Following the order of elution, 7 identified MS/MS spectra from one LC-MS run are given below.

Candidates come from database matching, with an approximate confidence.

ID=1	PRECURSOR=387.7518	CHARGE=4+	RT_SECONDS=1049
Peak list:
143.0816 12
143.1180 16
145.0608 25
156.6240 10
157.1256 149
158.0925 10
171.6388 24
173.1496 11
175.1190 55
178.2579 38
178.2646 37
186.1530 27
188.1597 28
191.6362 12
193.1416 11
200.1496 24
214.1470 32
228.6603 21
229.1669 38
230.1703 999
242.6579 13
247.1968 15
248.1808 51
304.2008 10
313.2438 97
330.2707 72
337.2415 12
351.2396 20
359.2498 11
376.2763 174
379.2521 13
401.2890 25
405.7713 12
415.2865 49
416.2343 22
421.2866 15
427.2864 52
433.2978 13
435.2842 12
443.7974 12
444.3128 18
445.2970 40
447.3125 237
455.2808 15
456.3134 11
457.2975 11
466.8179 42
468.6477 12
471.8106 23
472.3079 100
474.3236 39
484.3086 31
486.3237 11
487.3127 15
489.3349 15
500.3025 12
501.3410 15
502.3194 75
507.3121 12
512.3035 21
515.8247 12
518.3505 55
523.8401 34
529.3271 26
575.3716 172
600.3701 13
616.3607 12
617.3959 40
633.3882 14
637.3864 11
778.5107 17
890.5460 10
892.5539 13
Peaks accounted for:
m/z 376.28: y1 +K(tmt)
m/z 447.31: y2 +A
m/z 518.35: y3 +A
m/z 575.37: y4 +G
m/z 466.82: y5^2 +K(tmt)
m/z 523.84: y6^2 +N
m/z 468.65: y7^3 +K(tmt)
m/z 145.06: b2 +GS
m/z 502.32: b3 +K(tmt)
m/z 616.36: b4 +N
m/z 487.31: b5^2 +K(tmt)
m/z 515.82: b6^2 +G
m/z 359.25: y1-NH3
m/z 484.31: b3-H2O
m/z 242.66: b3-H2O^2
m/z 507.31: b6-NH3^2
m/z 474.32: a3
m/z 486.32: internal-K(tmt)GA
m/z 529.33: internal-NK(tmt)G
m/z 600.37: internal-NK(tmt)GA
m/z 230.17: cleaved tag
Leading candidate: GSK(tmt)NK(tmt)GAAK(tmt)
Assignment confidence: almost certain, 99%
Modifications: a TMT 6/10/11-plex tag on K3, a TMT 6/10/11-plex tag on K5 and a TMT 6/10/11-plex tag on K9
Precursor error: +1.1 ppm
Precursor neutral mass: 1546.978 Da

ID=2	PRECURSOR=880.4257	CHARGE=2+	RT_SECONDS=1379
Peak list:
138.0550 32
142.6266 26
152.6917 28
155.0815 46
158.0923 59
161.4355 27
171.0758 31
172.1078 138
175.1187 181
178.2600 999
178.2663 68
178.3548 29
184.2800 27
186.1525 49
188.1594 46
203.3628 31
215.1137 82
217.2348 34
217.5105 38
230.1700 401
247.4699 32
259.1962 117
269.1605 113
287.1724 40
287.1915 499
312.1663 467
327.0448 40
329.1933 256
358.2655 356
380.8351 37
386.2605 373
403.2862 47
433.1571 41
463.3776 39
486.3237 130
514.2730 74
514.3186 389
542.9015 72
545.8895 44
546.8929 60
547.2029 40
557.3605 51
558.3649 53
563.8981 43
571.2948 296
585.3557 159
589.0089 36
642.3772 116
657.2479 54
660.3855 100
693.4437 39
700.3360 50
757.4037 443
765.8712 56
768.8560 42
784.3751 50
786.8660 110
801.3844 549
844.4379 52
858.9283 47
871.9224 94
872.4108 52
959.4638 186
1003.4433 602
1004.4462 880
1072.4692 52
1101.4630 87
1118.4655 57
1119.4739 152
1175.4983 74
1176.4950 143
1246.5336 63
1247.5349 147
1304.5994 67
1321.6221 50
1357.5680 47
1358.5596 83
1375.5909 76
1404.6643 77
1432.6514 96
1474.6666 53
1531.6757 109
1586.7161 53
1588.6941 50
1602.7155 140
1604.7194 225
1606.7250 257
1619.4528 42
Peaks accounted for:
m/z 175.12: y1 +R
m/z 329.19: y3 +PG
m/z 514.27: y5 +GQ
m/z 571.29: y6 +G
m/z 700.34: y7 +E
m/z 801.38: y8 +T
m/z 1003.44: y10 +SD
m/z 1118.47: y11 +N(deam)
m/z 1175.50: y12 +G
m/z 1246.53: y13 +A
m/z 287.19: b1 +(tmt)-G
m/z 386.26: b2 +V
m/z 514.32: b3 +Q
m/z 585.36: b4 +A
m/z 642.38: b5 +G
m/z 757.40: b6 +N(deam)
m/z 844.44: b7 +S
m/z 959.46: b8 +D
m/z 158.09: y1-NH3
m/z 215.11: y2-NH3
m/z 312.17: y3-NH3
m/z 1357.57: y14-NH3
m/z 259.20: a1
m/z 358.27: a2
m/z 486.32: a3
m/z 557.36: a4
m/z 155.08: internal-PG
m/z 433.16: internal-SDTE
m/z 230.17: cleaved tag
Leading candidate: (tmt)-GVQAGN(deam)SDTEGGQPGR
Assignment confidence: almost certain, 99%
Modifications: a TMT 6/10/11-plex tag on the N-terminus and deamidation on N6
Precursor error: +1.9 ppm
Precursor neutral mass: 1758.837 Da

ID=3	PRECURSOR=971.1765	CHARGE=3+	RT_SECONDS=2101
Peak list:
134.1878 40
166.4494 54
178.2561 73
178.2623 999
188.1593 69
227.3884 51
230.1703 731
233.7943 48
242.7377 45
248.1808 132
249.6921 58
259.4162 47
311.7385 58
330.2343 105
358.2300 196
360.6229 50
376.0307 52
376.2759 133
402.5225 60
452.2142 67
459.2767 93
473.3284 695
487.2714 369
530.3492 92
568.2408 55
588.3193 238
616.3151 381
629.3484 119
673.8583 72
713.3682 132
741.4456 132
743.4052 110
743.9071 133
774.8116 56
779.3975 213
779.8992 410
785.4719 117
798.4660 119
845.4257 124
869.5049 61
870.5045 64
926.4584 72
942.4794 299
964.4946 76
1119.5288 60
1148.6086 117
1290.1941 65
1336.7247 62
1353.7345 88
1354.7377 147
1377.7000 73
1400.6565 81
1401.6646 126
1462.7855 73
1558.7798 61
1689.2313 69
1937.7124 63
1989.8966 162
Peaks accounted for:
m/z 376.28: y1 +K(tmt)
m/z 473.33: y2 +P
m/z 741.45: y5 +PGN
m/z 798.47: y6 +G
m/z 869.50: y7 +A
m/z 1353.73: y13
m/z 358.23: b1 +(tmt)-Q
m/z 487.27: b2 +E
m/z 616.32: b3 +E
m/z 713.37: b4 +P
m/z 964.49: b7 +PPG
m/z 779.40: b12^2
m/z 330.23: a1
m/z 459.28: a2
m/z 588.32: a3
m/z 230.17: cleaved tag
m/z 779.90: b12^2 iso1
m/z 870.50: y7 iso1
m/z 1354.74: y13 iso1
Leading candidate: (tmt)-QEEPPPGPQRPDPSASAAAGPGNPK(tmt) at M+1
Assignment confidence: highly likely, 85%
Modifications: a TMT 6/10/11-plex tag on the N-terminus and a TMT 6/10/11-plex tag on K25
Precursor neutral mass: 2910.508 Da (M+1 peak)

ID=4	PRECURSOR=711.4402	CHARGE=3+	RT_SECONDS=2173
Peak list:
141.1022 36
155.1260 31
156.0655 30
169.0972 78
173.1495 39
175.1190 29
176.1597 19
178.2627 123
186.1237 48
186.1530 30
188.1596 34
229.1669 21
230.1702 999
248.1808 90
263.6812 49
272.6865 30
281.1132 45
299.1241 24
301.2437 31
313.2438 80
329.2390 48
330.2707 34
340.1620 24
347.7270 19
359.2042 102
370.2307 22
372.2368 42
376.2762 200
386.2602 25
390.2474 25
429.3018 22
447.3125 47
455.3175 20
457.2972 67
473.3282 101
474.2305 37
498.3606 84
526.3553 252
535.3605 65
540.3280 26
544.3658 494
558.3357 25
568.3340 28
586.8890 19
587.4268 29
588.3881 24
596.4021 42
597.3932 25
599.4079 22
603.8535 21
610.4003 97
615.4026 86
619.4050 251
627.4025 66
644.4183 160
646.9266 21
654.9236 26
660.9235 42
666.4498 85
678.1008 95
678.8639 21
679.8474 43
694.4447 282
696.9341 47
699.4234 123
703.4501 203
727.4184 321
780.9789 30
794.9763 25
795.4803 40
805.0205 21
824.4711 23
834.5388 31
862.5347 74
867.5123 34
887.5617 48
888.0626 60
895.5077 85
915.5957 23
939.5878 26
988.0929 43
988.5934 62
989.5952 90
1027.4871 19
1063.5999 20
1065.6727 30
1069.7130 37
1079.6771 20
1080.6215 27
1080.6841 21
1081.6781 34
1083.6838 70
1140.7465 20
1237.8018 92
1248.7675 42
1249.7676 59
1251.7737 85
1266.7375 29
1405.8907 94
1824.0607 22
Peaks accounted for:
m/z 376.28: y1 +K(tmt)
m/z 447.31: y2 +A
m/z 544.37: y3 +P
m/z 272.69: y3^2
m/z 615.40: y4 +A
m/z 1069.71: y6 +K(tmt)P
m/z 535.36: y6^2
m/z 1140.75: y7 +A
m/z 1237.80: y8 +P
m/z 619.41: y8^2
m/z 654.92: y9^2 +A
m/z 1405.89: y10 +P
m/z 703.45: y10^2
m/z 727.42: b4
m/z 824.47: b5 +P
m/z 895.51: b6 +A
m/z 1063.60: b8 +PA
m/z 794.98: b11^2 +K(tmt)PA
m/z 429.30: y2-H2O
m/z 526.36: y3-H2O
m/z 597.39: y4-H2O
m/z 699.42: a4
m/z 867.51: a6
m/z 694.44: internal-PAPAK(tmt)
m/z 230.17: cleaved tag
m/z 795.48: b11^2 iso1
Leading candidate: (tmt)-TPAK(succ)PAPAK(tmt)PAPAK(tmt)
Assignment confidence: highly likely, 90%
Modifications: a TMT 6/10/11-plex tag on the N-terminus, succinylation on K4, a TMT 6/10/11-plex tag on K9 and a TMT 6/10/11-plex tag on K14
Precursor error: +0.7 ppm
Precursor neutral mass: 2131.299 Da

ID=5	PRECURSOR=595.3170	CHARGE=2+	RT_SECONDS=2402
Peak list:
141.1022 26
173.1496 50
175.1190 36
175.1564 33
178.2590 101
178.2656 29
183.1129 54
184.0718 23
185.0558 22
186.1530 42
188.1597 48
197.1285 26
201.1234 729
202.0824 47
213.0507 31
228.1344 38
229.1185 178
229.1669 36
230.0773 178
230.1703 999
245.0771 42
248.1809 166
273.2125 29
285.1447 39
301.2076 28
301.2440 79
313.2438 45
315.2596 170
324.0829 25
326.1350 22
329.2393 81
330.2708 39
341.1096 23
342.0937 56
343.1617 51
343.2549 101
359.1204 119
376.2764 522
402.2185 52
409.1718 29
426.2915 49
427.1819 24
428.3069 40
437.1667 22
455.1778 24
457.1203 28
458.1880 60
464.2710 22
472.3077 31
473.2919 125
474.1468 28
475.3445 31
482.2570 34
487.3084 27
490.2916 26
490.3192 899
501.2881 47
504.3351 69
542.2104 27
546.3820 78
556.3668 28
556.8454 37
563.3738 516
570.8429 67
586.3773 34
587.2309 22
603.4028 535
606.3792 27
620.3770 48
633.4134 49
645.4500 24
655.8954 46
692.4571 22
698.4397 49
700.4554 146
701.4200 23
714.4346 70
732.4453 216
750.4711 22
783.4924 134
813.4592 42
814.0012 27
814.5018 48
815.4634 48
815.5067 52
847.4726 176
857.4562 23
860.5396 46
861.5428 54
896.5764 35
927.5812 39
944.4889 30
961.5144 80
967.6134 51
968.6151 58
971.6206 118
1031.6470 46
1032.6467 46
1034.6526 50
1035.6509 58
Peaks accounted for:
m/z 376.28: y1 +K(tmt)
m/z 490.32: y2 +N
m/z 603.40: y3 +I
m/z 732.45: y4 +E
m/z 847.47: y5 +D
m/z 961.51: y6 +N
m/z 229.12: b2 +DL
m/z 343.16: b3 +N
m/z 458.19: b4 +D
m/z 587.23: b5 +E
m/z 472.31: y2-H2O
m/z 473.29: y2-NH3
m/z 586.38: y3-NH3
m/z 714.43: y4-H2O
m/z 944.49: y6-NH3
m/z 326.14: b3-NH3
m/z 201.12: a2
m/z 341.11: internal-NDE-H2O
m/z 359.12: internal-NDE
m/z 230.17: cleaved tag
Leading candidate: DLNDEINK(tmt)
Assignment confidence: almost certain, 99%
Modifications: a TMT 6/10/11-plex tag on K8
Precursor error: +0.4 ppm
Precursor neutral mass: 1188.619 Da

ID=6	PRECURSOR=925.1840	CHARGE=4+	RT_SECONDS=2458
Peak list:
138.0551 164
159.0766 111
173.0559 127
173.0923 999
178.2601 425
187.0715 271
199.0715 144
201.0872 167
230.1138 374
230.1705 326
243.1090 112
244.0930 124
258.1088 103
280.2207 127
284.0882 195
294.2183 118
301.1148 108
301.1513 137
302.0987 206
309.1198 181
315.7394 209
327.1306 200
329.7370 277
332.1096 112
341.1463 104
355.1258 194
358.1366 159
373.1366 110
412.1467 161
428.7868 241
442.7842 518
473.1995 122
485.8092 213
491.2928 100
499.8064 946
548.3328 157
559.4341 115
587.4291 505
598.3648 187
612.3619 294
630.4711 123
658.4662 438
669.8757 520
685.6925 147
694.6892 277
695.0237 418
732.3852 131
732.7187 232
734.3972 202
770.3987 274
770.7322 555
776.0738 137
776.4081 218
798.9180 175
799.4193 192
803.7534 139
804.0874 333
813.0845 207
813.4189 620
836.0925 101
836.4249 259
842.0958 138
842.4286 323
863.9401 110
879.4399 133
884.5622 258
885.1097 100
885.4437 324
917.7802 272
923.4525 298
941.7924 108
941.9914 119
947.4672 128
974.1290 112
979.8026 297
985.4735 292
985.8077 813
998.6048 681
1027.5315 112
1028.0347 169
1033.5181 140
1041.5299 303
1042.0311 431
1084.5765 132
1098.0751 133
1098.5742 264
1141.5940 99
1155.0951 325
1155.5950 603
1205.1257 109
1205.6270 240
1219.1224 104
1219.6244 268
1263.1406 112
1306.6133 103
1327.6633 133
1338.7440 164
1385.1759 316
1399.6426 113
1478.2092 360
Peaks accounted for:
m/z 173.09: y2 +GP
m/z 230.11: y3 +G
m/z 301.15: y4 +A
m/z 587.43: b1 +(tmt)-K(tmt)
m/z 294.22: b1^2
m/z 658.47: b2 +A
m/z 329.74: b2^2
m/z 884.56: b4 +PE
m/z 442.78: b4^2
m/z 998.60: b5 +N
m/z 499.81: b5^2
m/z 548.33: b6^2 +P
m/z 612.36: b7^2 +Q
m/z 1338.74: b8 +D
m/z 669.88: b8^2
m/z 734.40: b9^2 +E
m/z 798.92: b10^2 +E
m/z 1041.53: b14^2
m/z 694.69: b14^3
m/z 1098.08: b15^2 +L
m/z 732.39: b15^3
m/z 1155.60: b16^2 +N(deam)
m/z 770.73: b16^3
m/z 1219.62: b17^2 +Q
m/z 813.42: b17^3
m/z 1263.14: b18^2 +S
m/z 842.43: b18^3
m/z 1327.66: b19^2 +E
m/z 885.44: b19^3
m/z 1385.18: b20^2 +D
m/z 947.47: b21^3 +A
m/z 1478.21: b22^2 +D
m/z 985.81: b22^3
m/z 491.29: b5-NH3^2
m/z 559.43: a1
m/z 630.47: a2
m/z 159.08: internal-DA-CO
m/z 187.07: internal-DA
m/z 201.09: internal-AE
m/z 243.11: internal-NGA
m/z 244.09: internal-EN
m/z 258.11: internal-ADA
m/z 301.11: internal-ENG
m/z 302.10: internal-DAD
m/z 332.11: internal-SED
m/z 341.15: internal-PEN
m/z 355.13: internal-QDE-H2O
m/z 373.14: internal-QDE
m/z 230.17: cleaved tag
m/z 695.02: b14^3 iso1
m/z 732.72: b15^3 iso1
m/z 799.42: b10^2 iso1
m/z 1042.03: b14^2 iso1
m/z 1098.57: b15^2 iso1
Leading candidate: (tmt)-K(tmt)APENPQDEEERAELN(deam)QSEDADAAENGAGGP
Assignment confidence: highly likely, 85%
Modifications: a TMT 6/10/11-plex tag on the N-terminus, a TMT 6/10/11-plex tag on K1 and deamidation on N16
Precursor error: +1.1 ppm
Precursor neutral mass: 3696.707 Da

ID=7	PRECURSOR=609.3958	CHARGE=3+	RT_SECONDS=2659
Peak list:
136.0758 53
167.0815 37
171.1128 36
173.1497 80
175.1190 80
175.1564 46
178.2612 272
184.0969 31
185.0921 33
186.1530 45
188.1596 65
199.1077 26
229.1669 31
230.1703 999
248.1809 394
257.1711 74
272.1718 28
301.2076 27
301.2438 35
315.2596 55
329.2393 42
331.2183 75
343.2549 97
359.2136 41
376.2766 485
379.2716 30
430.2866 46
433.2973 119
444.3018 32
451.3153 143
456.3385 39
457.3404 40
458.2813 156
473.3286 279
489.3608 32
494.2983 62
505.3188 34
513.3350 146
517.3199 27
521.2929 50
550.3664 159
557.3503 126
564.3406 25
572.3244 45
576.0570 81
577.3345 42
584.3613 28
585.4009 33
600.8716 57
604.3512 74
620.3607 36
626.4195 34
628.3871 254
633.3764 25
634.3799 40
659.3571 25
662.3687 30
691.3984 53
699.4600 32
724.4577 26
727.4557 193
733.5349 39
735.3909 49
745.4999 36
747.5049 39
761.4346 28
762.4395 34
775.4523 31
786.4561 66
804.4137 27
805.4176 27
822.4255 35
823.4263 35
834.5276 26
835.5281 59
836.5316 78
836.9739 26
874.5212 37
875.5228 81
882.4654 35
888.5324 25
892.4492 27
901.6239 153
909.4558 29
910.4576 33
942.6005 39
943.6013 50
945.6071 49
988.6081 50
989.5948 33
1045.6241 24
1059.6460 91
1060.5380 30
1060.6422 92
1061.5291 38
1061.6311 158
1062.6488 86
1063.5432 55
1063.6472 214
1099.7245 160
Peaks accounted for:
m/z 376.28: y1 +K(tmt)
m/z 733.53: y2 +K(tmt)
m/z 901.62: y4 +PA
m/z 451.32: y4^2
m/z 1099.72: y6 +PT
m/z 550.37: y6^2
m/z 458.28: b1 +(tmt)-K(succ)
m/z 557.35: b2 +V
m/z 628.39: b3 +A
m/z 727.46: b4 +V
m/z 626.42: y8-H2O^2
m/z 430.29: a1
m/z 699.46: a4
m/z 724.46: internal-PTPAK(tmt)
m/z 230.17: cleaved tag
Leading candidate: (tmt)-K(succ)VAVPTPAK(tmt)K(tmt)
Assignment confidence: highly likely, 90%
Modifications: a TMT 6/10/11-plex tag on the N-terminus, succinylation on K1, a TMT 6/10/11-plex tag on K9 and a TMT 6/10/11-plex tag on K10
Precursor error: +0.6 ppm
Precursor neutral mass: 1825.166 Da

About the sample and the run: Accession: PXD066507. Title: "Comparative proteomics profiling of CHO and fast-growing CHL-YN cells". Organism(s): Cricetulus griseus. Sample conditions: tmt channels: CHO-K1-IgG cells, CHL-YN-IgG cells, lung tissue (triplicates); fraction: 12. Protein cleavage by trypsin. Recorded with HCD fragmentation (instrument: Orbitrap Fusion Lumos).